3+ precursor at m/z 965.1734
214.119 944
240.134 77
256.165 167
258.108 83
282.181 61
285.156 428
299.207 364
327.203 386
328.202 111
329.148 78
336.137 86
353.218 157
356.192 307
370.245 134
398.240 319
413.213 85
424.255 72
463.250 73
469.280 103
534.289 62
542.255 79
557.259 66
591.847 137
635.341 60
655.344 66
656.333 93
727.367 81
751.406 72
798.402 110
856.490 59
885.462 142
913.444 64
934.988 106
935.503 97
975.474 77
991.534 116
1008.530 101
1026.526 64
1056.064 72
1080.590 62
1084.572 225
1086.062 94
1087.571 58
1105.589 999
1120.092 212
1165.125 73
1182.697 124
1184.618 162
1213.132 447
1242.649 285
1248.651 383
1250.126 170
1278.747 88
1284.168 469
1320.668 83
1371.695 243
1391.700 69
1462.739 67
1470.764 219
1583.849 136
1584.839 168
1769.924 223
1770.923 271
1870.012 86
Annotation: y11 1105.589, b3 214.119, y25 2+ 1284.168, y23 2+ 1213.132, b4 327.203, y24 2+ 1248.651, a4 299.207, b5 398.240, y12 1242.649, b18-H2O 1770.923, y13 1371.695, y20 2+ 1084.572, y16 1769.924, y14 1470.764, y21 2+ 1120.092, y15 13C 1584.839, AAI internal 256.165, y22 2+ 1184.618, y16 2+ 885.462, y15 1583.849, a5 370.245, y18 2+ 991.534, y8 798.402, y17 2+ 934.988, b6 469.280, y10 1008.530, AGE internal 258.108, y14-NH3 2+ 727.367, AAGE internal 329.148, y5 463.250, y19 2+ 1056.064, b8 655.344, y6 534.289, y7 635.341, y11-H2O 1087.571
Proposed peptide: AAAIAAGEAGELVWLVEHPPLYTAGTSAK
Confidence in the match: 0.99
Other contenders: nothing close
Mods: none
Formula: C132H205N33O40
Error: -1.3 ppm
Share of listed intensity explained: 72%
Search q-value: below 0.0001
From protein: Octanoyltransferase (lipB, A1B3D5)
Protein's organism: Paracoccus denitrificans

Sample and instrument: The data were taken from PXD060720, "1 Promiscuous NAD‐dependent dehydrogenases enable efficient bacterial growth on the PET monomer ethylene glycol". The sample derives from Paracoccus denitrificans SD1. The sample: material: cells. Digestion: trypsin. How were the spectra acquired? On Orbitrap Exploris 480, using HCD.